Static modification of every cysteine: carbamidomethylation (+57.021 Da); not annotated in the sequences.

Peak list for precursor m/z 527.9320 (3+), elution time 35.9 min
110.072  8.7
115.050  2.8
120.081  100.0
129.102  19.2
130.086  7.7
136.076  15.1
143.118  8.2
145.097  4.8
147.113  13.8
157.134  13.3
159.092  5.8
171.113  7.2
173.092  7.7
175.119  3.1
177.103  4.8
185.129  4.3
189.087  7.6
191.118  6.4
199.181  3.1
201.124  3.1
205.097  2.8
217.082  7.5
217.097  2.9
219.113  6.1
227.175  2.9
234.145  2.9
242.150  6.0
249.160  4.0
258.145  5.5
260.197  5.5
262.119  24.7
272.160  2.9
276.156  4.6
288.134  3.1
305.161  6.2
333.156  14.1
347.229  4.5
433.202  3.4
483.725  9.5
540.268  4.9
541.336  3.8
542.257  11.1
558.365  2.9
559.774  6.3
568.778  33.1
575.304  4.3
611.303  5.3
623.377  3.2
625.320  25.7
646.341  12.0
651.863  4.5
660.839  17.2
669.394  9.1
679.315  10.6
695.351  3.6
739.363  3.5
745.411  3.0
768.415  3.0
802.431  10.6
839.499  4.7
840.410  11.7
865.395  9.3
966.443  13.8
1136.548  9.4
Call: GGFAIGLTWHHEEK
Conf.: 99%
Mods: none; Chemical formula: C73H104N20O20; Theoretical neutral mass: 1580.7736 Da; Explained intensity: 73%; Bond coverage: 11 of 13; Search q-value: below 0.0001; Protein's organism: Cupriavidus necator; Stretches of unproven order: H11-E12
Matched peaks: 110.072 immonium H | 115.050 b2+ | 120.081 immonium F | 129.102 y1-H2O+ | 130.086 y1-NH3+ | 143.118 int IG-CO | 147.113 y1+ | 157.134 int AI-CO | 159.092 immonium W | 171.113 int IG | 177.103 int GF-CO | 185.129 int AI | 191.118 int FA-CO | 205.097 int GF | 219.113 int FA | 242.150 int AIG | 258.145 y2-H2O+ | 262.119 b3+ | 272.160 int GLT | 276.156 y2+ | 288.134 int TW | 305.161 a4+ | 333.156 b4+ | 433.202 y6++ | 483.725 y7++ | 540.268 y8++ | 542.257 y4+ | 559.774 y9-H2O++ | 568.778 y9++ | 625.320 y10++ | 660.839 y11++ | 679.315 y5+ | 865.395 y6+ | 966.443 y7+ | 1136.548 y9+
Apparently also in the isolation window: KIVAEQLGVAEADIK [z=3] - 260.197 y2+ | 541.336 b5+ | 575.304 y5+ | 646.341 y6+ | 669.394 b6+ | 745.411 y7+ | 802.431 y8+ | 839.499 b8+

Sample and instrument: Source organism: Cupriavidus necator H16. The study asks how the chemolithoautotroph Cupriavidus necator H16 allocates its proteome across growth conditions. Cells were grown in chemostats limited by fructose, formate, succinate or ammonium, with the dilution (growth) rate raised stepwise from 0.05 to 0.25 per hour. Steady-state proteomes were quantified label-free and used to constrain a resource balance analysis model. Sample details: strain: H16 (DSM 428); genome: GCA_000009285.2; material: whole cells; setting: chemostat steady state; medium: minimal medium, ammonium limitation (fructose carbon source); dilution rate: 0.20 per hour. Digestion: trypsin. Fragmentation was carried out by HCD, with Q Exactive HF as the instrument.